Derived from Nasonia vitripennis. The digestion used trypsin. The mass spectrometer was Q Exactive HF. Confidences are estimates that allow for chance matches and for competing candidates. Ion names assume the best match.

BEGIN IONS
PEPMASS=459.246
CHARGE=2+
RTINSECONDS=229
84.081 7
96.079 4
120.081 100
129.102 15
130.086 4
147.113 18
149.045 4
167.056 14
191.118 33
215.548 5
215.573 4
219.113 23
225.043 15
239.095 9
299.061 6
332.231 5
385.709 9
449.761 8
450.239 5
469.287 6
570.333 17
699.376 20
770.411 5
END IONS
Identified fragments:
  147.113 y1 +K
  332.231 y3 +GK
  469.287 y4 +H
  570.333 y5 +T
  699.376 y6 +E
  770.411 y7 +A
  385.709 y7(2+)
  219.113 b2 +FA
  129.102 y1-18
  130.086 y1-17
  191.118 a2
  450.239 prec-18(2+)
  84.081 imm. K-17
  120.081 imm. F
Possible peptides:
1. FAETHGKK (prob. 0.99)
Mods: none
Chemical formula: C41H64N12O12
Bond coverage: 6 of 7
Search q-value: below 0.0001
Source protein: Elongation factor 1-gamma (103316711, A0A7M7H607)
Species: Nasonia vitripennis
Order not shown by the fragments: G6-K7